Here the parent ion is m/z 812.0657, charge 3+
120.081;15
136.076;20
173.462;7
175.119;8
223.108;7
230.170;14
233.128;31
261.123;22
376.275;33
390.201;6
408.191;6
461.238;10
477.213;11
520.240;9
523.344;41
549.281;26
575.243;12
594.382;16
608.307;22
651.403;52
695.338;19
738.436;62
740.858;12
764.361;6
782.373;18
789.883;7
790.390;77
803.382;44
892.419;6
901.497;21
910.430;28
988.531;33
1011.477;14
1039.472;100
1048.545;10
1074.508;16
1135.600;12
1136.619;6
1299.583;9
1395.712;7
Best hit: [+229.1629]-C[+57.0215]AFSSQEPYFSYSGAFK[+229.1629]
Probability correct: 99%
Modified residues: a TMT 6/10/11-plex tag on the N-terminus, carbamidomethylation on C1 and a TMT 6/10/11-plex tag on K17; Elemental formula: C107[13C]8H162N22[15N]2O32S; Calculated mass: 2433.1717 Da; Mass error: +1.5 ppm; Matched intensity: 71%; Bond coverage: 15 of 16; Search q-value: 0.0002; Neutral mass: 2433.175 Da; Residues the ladder does not order: P8-Y9
Peak assignments: 376.275 y1, 523.344 y2, 594.382 y3, 651.403 y4, 738.436 y5, 901.497 y6, 988.531 y7, 1135.600 y8, 1395.712 y10, 390.201 b1, 461.238 b2, 608.307 b3, 695.338 b4, 782.373 b5, 910.430 b6, 1039.472 b7, 1299.583 b9, 764.361 b5-H2O, 892.419 b6-H2O, 1011.477 a7, 233.128 internal-PY-CO, 261.123 internal-PY, 408.191 internal-PYF, 120.081 imm. F, 136.076 imm. Y, 230.170 intact tag

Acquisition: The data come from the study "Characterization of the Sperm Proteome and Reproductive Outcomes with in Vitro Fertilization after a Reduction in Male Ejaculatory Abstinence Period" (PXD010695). Origin (species): Homo sapiens. Sample conditions: material: sperm from semen; clinical group: normal. The digesting enzyme was trypsin. How were the spectra acquired? On Orbitrap Fusion, using HCD.